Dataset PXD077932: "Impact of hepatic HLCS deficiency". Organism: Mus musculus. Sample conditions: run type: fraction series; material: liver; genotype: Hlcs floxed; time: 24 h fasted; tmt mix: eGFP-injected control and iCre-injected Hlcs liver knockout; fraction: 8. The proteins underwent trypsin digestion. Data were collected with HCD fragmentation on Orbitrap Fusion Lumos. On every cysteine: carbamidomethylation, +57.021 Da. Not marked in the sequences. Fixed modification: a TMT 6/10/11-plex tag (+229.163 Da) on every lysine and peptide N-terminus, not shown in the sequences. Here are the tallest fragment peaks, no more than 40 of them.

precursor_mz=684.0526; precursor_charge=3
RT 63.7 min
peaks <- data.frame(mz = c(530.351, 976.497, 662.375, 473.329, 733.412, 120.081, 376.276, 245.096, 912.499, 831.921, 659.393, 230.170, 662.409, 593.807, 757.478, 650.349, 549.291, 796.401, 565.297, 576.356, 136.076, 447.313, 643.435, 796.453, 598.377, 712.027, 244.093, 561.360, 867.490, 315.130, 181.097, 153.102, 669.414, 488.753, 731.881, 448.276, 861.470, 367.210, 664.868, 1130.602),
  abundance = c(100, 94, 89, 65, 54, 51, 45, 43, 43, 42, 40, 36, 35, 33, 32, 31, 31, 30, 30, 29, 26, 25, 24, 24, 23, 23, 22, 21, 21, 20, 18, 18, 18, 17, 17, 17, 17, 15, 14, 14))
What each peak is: imm(F) (120.081), tag ion (230.170), internal QD (244.093), internal AQD (315.130), y1 (376.276), y2 (473.329), y3 (530.351), b3 (549.291), b4-CH4SO (598.377), y4 (643.435), b4 (662.375), b5-CH4SO (669.414), b5 (733.412), y5 (757.478), b6 (861.470), b7-CH4SO (912.499), b7 (976.497), b9-CH4SO (1130.602)
Possible peptides: {"M(+15.99)TALAQDFAVNLGPK": "secure"}
Modifications: oxidation on M1
Share of listed intensity explained: 58%
Cleavages seen: 10 of 14
Source protein: Carnitine O-palmitoyltransferase 1, liver isoform (Cpt1a, P97742)
Protein's organism: Mus musculus